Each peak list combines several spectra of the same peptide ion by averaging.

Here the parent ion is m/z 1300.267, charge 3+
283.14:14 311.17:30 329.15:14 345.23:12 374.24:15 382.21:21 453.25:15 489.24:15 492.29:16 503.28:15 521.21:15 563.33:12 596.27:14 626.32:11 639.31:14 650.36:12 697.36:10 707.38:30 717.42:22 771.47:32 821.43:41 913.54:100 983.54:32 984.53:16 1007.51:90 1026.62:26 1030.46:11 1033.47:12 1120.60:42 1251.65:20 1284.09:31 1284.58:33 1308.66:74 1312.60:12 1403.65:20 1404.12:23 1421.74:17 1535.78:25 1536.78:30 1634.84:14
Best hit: LMPNVAAFN[+0.9840]SDNPAN[+0.9840]PYMEGEVNLGMIWNGSAFVAR
Chance of being right: 40%
Alternative assignments: LMPNVAAFNSDN[+0.9840]PAN[+0.9840]PYMEGEVNLGMIWNGSAFVAR, probability 35%; LMPNVAAFN[+0.9840]SDN[+0.9840]PANPYMEGEVNLGMIWNGSAFVAR, probability 10%
Labelled peaks for the first candidate:
283.14	NPA internal
311.17	PNV internal
345.23	y3
382.21	PNVA internal
453.25	PNVAA internal
492.29	y4
521.21	PYME internal
563.33	y5
626.32	b6
650.36	y6
697.36	b7
707.38	y7
821.43	y8
1007.51	y9
1120.60	y10
1251.65	y11
1308.66	y12
1312.60	y24^2
1421.74	y13
1535.78	y14
1536.78	y14 M+1
1634.84	y15

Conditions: The sample derives from Escherichia coli. Fragmentation technique: HCD.